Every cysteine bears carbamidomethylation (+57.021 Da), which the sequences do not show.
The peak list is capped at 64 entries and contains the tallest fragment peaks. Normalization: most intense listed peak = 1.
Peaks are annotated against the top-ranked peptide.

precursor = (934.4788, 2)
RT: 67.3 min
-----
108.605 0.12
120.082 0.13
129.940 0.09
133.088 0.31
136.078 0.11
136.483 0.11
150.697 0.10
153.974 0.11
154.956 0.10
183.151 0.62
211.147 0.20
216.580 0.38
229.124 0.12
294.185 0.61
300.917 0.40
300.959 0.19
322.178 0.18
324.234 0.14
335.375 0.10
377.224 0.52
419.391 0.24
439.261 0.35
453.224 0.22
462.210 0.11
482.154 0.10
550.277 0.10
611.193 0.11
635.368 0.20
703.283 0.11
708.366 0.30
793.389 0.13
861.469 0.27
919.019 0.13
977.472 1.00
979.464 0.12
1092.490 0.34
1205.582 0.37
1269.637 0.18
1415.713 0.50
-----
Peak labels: 793.389 = y7, 977.472 = y9 +PS, 1092.490 = y10 +D, 1205.582 = y11 +L, 1415.713 = y13 +PI, 708.366 = y13++, 322.178 = b3 +(pyro)-QPL, 453.224 = b4 +M, 550.277 = b5 +P, 294.185 = a3, 324.234 = int. PIL, 439.261 = int. PILD, 120.082 = immonium F
Candidates, best first:
- (pyro)-QPLMPILDPSPFSGEEK: 90%
PTMs: cyclisation to pyroglutamate on the N-terminus
Molecular formula: C85H130N18O27S
Theoretical neutral mass: 1866.9074 Da
Precursor error: +19.1 ppm
Share of listed intensity explained: 46%
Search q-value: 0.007
Organism: Brochothrix thermosphacta
Neutral mass: 1866.943 Da

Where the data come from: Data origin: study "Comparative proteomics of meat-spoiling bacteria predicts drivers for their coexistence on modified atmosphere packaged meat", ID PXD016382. Experimental condition: material: bacterial cells; medium: meat simulation medium; time: exponential growth phase. Digestion of the proteins employed trypsin. Fragment spectra were generated by HCD and measured on Q Exactive HF-X.